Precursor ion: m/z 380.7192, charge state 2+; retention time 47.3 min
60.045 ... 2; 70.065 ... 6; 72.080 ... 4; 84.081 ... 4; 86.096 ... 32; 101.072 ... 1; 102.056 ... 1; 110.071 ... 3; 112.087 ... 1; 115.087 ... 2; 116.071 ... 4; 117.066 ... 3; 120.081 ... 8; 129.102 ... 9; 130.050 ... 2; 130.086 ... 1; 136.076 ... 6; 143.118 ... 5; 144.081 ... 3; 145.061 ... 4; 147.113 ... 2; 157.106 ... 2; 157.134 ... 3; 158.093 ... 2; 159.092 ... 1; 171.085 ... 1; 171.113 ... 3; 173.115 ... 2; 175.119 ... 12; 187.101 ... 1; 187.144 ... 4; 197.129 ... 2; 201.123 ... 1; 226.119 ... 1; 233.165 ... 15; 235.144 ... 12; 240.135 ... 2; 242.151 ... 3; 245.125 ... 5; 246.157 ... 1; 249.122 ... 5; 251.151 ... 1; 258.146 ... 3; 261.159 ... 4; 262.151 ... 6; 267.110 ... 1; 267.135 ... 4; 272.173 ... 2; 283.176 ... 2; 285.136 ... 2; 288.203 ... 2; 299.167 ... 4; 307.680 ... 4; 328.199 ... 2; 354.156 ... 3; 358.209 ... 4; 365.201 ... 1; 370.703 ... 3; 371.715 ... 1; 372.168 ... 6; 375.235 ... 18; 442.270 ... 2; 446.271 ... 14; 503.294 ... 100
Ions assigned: y1+ +R at 175.119, y2+ +S at 262.151, y3+ +L at 375.235, y4+ +A at 446.271, y5+ +G at 503.294, b2+ +SG at 145.061, b3+ +L at 258.146, y1-NH3+ at 158.093, y2-NH3+ at 245.125, y3-NH3+ at 358.209, y7-H2O++ at 328.199, b3-H2O+ at 240.135, a1+ at 60.045, a2+ at 117.066, precursor-H2O++ at 371.715, int. GL-CO at 143.118, int. GL at 171.113, int. LS at 201.123, int. LGA at 242.151, immonium L/I at 86.096, immonium R-NH3 at 112.087
Sequences that fit:
#1 SGLGALSR (99%)
PTMs: none; Elemental formula: C31H57N11O11; Theoretical neutral mass: 759.4239 Da; Precursor mass error: -0.1 ppm; Taxon: Mus musculus; Precursor neutral mass: 759.424 Da; Order not fixed by the main ion series: S1-G2

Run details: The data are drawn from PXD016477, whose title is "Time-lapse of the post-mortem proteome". The sample derives from Mus musculus. The sample: strain: CBB6F1; material: mandible (dentary); genotype: wild type; treatment: post-mortem at 21 °C; time: 24 h post-mortem. Proteins were digested with trypsin. The data come from Q Exactive.